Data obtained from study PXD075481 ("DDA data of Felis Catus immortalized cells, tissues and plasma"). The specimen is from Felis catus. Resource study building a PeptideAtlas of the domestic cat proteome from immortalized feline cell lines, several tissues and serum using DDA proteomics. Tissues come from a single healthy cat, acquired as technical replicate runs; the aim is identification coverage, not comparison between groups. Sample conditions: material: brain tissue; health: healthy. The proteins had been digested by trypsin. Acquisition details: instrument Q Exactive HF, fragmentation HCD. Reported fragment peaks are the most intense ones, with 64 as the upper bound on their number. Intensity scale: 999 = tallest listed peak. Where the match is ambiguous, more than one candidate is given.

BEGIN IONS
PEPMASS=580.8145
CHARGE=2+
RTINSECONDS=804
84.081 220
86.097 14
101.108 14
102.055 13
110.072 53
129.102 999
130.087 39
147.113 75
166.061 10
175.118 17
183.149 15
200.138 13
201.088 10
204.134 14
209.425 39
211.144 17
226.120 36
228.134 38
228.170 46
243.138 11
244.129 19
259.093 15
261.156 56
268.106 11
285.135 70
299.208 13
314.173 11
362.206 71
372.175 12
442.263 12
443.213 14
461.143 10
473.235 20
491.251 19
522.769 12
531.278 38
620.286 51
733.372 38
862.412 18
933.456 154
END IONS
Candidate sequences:
* VKAELEETNK, 99%
PTMs: none
Elemental formula: C49H85N13O19
Calculated mass: 1159.6085 Da
Share of listed intensity explained: 85%
Bond coverage: 9 of 9
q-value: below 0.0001
Source protein: Lamin B2 (LMNB2, A0ABI7YKX7)
Position in protein: 136-145
Identified fragments: 84.081: immonium K-NH3, 86.097: immonium L/I, 101.108: immonium K, 102.055: immonium E, 129.102: y1-H2O, 130.087: y1-NH3, 147.113: y1, 211.144: b2-NH3, 228.170: b2, 244.129: y2-NH3, 261.156: y2, 299.208: b3, 314.173: int. AEL, 362.206: y3, 372.175: int. ELE, 442.263: int. KAEL, 443.213: int. AELE, 473.235: y4-H2O, 491.251: y4, 522.769: y9-NH3^2, 531.278: y9^2, 620.286: y5, 733.372: y6, 862.412: y7, 933.456: y8